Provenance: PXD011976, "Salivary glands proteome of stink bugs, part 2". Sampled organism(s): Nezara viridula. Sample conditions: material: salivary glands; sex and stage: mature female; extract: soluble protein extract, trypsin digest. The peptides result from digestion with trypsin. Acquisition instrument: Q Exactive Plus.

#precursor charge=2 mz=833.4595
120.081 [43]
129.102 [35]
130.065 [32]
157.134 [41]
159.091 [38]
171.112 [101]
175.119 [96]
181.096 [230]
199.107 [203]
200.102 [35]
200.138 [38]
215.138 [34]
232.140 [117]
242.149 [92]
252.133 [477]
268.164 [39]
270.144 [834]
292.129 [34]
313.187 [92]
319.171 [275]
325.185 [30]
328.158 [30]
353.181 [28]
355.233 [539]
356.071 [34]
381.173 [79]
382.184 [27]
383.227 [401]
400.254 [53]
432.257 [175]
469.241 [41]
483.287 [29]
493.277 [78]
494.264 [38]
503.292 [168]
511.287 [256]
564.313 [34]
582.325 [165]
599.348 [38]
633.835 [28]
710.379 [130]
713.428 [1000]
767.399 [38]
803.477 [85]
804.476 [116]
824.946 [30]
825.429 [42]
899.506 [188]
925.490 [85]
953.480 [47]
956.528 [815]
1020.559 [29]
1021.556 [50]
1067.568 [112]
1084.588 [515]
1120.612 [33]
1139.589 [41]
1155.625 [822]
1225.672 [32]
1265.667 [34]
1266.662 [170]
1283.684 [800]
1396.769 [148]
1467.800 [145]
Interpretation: PTAIQAQGWPIALSGR 0.99
Modifications: none; Error: +2.8 ppm; Share of listed intensity explained: 90%; Backbone bonds with an ion: 13 of 15; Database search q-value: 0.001; Peptide ends: one end was not made by the enzyme; Order not shown by the fragments: P1-T2, P10-I11
Annotation: 159.09 [imm. W], 171.11 [a2], 175.12 [y1], 181.10 [b2-H2O], 199.11 [b2], 200.10 [internal-QA], 232.14 [y2], 242.15 [a3], 252.13 [b3-H2O], 270.14 [b3], 313.19 [internal-AIQ], 319.17 [y3], 328.16 [internal-QAQ], 355.23 [a4], 383.23 [b4], 432.26 [y4], 493.28 [b5-H2O], 494.26 [b5-NH3], 503.29 [y5], 511.29 [b5], 564.31 [b6-H2O], 582.33 [b6], 599.35 [y6-NH3], 633.84 [y12-NH3^2+], 710.38 [b7], 713.43 [y7], 767.40 [b8], 824.95 [p-NH3^2+], 899.51 [y8], 925.49 [a9], 953.48 [b9], 956.53 [y9], 1067.57 [y10-NH3], 1084.59 [y10], 1155.63 [y11], 1265.67 [y12-H2O], 1266.66 [y12-NH3], 1283.68 [y12], 1396.77 [y13], 1467.80 [y14]